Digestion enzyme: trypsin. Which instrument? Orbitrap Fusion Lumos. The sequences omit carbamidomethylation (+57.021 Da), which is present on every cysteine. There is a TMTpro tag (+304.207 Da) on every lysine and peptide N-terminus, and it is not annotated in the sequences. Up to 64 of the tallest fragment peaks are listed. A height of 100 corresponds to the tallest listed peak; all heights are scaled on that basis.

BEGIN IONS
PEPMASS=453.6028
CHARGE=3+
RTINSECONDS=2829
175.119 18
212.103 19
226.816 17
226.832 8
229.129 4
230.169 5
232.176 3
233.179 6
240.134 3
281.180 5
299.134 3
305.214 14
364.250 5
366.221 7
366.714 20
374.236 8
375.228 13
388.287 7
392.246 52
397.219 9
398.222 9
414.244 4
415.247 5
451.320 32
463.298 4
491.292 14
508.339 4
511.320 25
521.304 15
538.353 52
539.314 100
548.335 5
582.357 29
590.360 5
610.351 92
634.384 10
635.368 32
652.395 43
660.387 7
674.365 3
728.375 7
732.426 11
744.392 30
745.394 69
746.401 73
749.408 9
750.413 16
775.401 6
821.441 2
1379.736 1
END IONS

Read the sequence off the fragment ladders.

Neutral precursor mass: 1357.787 Da, from m/z 453.6028 at charge 3+.

Beginning at water plus a proton (19.018), read the y ions from the C-terminus:
y1 451.320: +432.302 = K(+304.21)
y2 538.353: +87.033 = S
y3 652.395: +114.042 = N
Between the last y ion and the whole peptide (MH+): 706.40 = a stretch that the mass alone does not identify

From a start of one proton (1.007), the b ions read from the N-terminal end:
b1 392.246: +391.239 = S with the terminal +304.21
b2 539.314: +147.068 = F
b3 610.351: +71.037 = A
b5 821.441: +211.090 = maybe N + P; order not shown
Step from the final b ion to the whole peptide (MH+ - H2O): 519.34 = maybe K(+304.21) + S; order not shown

b 610.351 plus y 652.395 differs from the neutral mass plus two protons by 97.06 = P

The matched peptide is SFAPNSK, calculated mass 1357.785 Da.

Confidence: confident, 99%
Peak annotations:
- y1, 451.320
- y2, 538.353
- y3, 652.395
- y4(2+), 375.228
- b1, 392.246
- b2, 539.314
- b3, 610.351
- b5, 821.441
- y3-H2O, 634.384
- y3-NH3, 635.368
- y4-NH3, 732.426
- y4-H2O(2+), 366.221
- y4-NH3(2+), 366.714
- b2-H2O, 521.304
- a1, 364.250
- a2, 511.320
- a3, 582.357
- int(PN), 212.103
- int(PNS), 299.134
- intact tag, 305.214